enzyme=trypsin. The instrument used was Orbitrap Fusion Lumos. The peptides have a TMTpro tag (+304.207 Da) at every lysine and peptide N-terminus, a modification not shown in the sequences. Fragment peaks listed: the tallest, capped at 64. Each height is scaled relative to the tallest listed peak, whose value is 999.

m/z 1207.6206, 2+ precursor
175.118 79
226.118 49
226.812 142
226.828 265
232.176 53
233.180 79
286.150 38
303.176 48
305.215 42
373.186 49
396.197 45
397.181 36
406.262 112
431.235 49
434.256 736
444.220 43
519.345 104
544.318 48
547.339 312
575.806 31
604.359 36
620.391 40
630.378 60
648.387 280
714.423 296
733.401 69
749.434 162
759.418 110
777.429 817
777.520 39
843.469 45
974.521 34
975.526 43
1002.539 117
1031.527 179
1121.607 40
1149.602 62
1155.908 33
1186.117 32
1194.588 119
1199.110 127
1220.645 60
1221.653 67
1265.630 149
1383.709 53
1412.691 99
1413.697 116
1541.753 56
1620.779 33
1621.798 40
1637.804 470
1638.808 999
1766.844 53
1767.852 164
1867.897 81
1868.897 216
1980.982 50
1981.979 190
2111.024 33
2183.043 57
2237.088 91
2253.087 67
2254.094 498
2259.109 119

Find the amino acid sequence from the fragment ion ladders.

Precursor (2+) at m/z 1207.6206: neutral mass 2413.227 Da.

Starting from water plus a proton (19.018), the y series reads from the C-terminus:
y1 175.118: +156.100 = R
y2 303.176: +128.058 = Q
y3 431.235: +128.059 = Q
y4 544.318: +113.083 = L/I
y6 714.423: +170.105 = perhaps A + V, or G + L/I (order unknown)
y7 843.469: +129.046 = E
y9 1031.527: +188.058 = perhaps G + M (order unknown)
y10 1194.588: +163.061 = Y
y11 1265.630: +71.042 = A
y12 1412.691: +147.061 = F
y14 1637.804: +225.113 = perhaps P + Q (order unknown)
y15 1766.844: +129.040 = E
y16 1867.897: +101.053 = T
y17 1980.982: +113.085 = L/I
From the final y ion to the whole peptide (MH+): 433.25 = E with the terminal +304.21

b ladder from the N-terminus, baseline proton = 1.007:
b1 434.256: +433.249 = E with the terminal +304.21
b2 547.339: +113.083 = L/I
b3 648.387: +101.048 = T
b4 777.429: +129.042 = E
b6 1002.539: +225.110 = perhaps P + Q (order unknown)
b7 1149.602: +147.063 = F
b8 1220.645: +71.043 = A
b9 1383.709: +163.064 = Y

These steps get as far as ELTE[225.110]FAY[188.058]E[170.105]LQQR, leaving the gaps open. L = Leu or Ile.

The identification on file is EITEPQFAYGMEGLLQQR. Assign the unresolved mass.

The gap of 225.110 is PQ, calculated 225.111.
The gap of 188.058 is GM, calculated 188.062.
The gap of 170.105 is GL, calculated 170.106.
The whole peptide comes to 2413.227 Da, against 2413.227 measured.

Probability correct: 99%
What each peak is:
- y1, 175.118
- PQ internal, 226.118
- y2-17, 286.150
- y2, 303.176
- cleaved tag, 305.215
- PQF internal, 373.186
- a1, 406.262
- y3, 431.235
- b1, 434.256
- PQFA internal, 444.220
- a2, 519.345
- y4, 544.318
- b2, 547.339
- a3, 620.391
- b3-18, 630.378
- b3, 648.387
- y6, 714.423
- a4, 749.434
- b4-18, 759.418
- b4, 777.429
- y7, 843.469
- b6, 1002.539
- y9, 1031.527
- a7, 1121.607
- b7, 1149.602
- y10, 1194.588
- prec-17^2, 1199.110
- b8, 1220.645
- b8 isotope, 1221.653
- y11, 1265.630
- b9, 1383.709
- y12, 1412.691
- y12 isotope, 1413.697
- y14-17, 1620.779
- y14, 1637.804
- y15, 1766.844
- y16, 1867.897
- y17, 1980.982